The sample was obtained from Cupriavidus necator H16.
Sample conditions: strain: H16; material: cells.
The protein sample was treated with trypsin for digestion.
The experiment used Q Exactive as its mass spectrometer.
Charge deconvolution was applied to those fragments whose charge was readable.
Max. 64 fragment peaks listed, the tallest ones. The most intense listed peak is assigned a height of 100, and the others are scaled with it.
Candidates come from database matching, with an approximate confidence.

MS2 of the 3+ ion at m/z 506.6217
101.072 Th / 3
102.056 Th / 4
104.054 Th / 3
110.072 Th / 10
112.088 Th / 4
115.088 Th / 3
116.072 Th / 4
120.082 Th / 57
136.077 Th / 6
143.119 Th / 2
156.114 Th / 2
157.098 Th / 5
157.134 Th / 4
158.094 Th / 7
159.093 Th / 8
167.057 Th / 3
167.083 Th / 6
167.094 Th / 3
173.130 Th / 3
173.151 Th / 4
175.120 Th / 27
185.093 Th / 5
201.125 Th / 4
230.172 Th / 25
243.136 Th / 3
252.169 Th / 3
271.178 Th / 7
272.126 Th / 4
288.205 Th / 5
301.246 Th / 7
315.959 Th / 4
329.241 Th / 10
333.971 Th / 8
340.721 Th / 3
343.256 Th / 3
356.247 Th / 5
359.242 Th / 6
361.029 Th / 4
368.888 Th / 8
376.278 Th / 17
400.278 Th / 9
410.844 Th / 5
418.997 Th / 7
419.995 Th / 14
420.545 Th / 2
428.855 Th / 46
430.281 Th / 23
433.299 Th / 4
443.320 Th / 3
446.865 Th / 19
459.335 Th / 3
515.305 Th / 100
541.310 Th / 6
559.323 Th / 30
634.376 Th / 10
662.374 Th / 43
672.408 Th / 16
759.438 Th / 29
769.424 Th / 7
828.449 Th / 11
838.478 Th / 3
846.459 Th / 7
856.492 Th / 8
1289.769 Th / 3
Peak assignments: {"y1": 175.120, "y2": 288.205, "y3": 359.242, "y4": 430.281, "y5": 559.323, "y6": 672.408, "y8": 856.492, "b1": 329.241, "b2": 400.278, "b3": 515.305, "b4": 662.374, "b6": 846.459, "y1-NH3": 158.094, "y2-NH3": 271.178, "y5-H2O": 541.310, "y8-H2O": 838.478, "b6-H2O": 828.449, "a1": 301.246, "a4": 634.376, "p^2": 759.438, "int. PS-CO": 157.098, "int. PS-H2O": 167.083, "int. SL-CO": 173.130, "int. PS": 185.093, "int. SL": 201.125, "int. LE": 243.136, "int. EAA": 272.126, "E immonium": 102.056, "R-NH3 immonium": 112.088, "F immonium": 120.082, "whole tag": 230.172}
ID: (+229.16)-VADFPSLEAALR
Confidence in the match: 0.99
Chemical formula: C66[13C]4H113N16[15N]O20 | Theoretical neutral mass: 1516.8452 Da | Explained intensity: 69% | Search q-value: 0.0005 | Protein: Glucokinase (glk, Q0JY28) | Residues: 42-53 | Neutral mass: 1516.843 Da